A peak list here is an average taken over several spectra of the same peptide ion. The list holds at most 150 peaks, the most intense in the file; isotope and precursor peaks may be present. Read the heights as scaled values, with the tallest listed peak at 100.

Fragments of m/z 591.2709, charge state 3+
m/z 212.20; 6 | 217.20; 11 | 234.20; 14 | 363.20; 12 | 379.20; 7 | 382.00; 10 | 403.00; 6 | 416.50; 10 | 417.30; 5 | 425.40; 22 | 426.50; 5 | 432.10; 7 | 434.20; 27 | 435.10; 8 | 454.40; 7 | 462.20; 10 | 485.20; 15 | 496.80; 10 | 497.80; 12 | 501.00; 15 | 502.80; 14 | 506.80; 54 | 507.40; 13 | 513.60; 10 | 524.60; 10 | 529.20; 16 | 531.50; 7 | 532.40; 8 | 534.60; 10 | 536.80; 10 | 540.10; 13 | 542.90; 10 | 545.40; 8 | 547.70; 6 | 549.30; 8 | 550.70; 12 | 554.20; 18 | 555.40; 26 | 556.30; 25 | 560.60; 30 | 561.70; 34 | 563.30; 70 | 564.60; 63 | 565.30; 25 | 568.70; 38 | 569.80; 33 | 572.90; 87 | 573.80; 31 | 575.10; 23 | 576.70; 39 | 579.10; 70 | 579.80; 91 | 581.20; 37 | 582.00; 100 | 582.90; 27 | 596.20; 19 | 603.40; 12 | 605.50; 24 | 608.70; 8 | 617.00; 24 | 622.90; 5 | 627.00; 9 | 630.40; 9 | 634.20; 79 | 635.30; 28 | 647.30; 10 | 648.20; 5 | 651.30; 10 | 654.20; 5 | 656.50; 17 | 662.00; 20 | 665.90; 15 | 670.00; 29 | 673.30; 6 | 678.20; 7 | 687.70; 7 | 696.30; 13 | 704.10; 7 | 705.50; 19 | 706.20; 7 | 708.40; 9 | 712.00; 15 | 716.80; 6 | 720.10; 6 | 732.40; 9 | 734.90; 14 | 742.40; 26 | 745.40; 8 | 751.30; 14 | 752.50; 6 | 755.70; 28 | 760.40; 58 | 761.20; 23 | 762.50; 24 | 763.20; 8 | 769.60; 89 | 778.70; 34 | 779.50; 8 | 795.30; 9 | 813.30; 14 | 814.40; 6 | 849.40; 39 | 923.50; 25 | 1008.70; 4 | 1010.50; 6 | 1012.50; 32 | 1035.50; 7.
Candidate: SESQASGIYSQAEAESK
Assignment confidence: very high
Close rivals: none
Modifications: none
Chemical formula: C72H114N20O32
Calculated monoisotopic mass: 1770.7908 Da
Intensity explained: 31%
Bond coverage: 13 of 16
Protein's organism: Schizosaccharomyces pombe
Residues whose order the peaks leave open: S1-E2, A5-G7
Fragment annotation: y2 234.20; y3 363.20; y8^2 425.40; b4 432.10; y4 434.20; y4 M+1 435.10; b9^2 462.20; b5-18 485.20; y9^2 506.80; y5 563.30; b12^2 605.50; y6 634.20; b7 647.30; b7 M+1 648.20; b13^2 670.00; b14^2 705.50; y14^2 734.90; b8-18 742.40; y7-17 745.40; b8 760.40; y7 762.50; y15^2 778.70; b16^2 813.30; y8 849.40; b9 923.50; b10 1010.50; y9 1012.50

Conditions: The sample material stems from Schizosaccharomyces pombe. The fragments were produced by CID. MS2 resolution: low (0.5 m/z tolerance).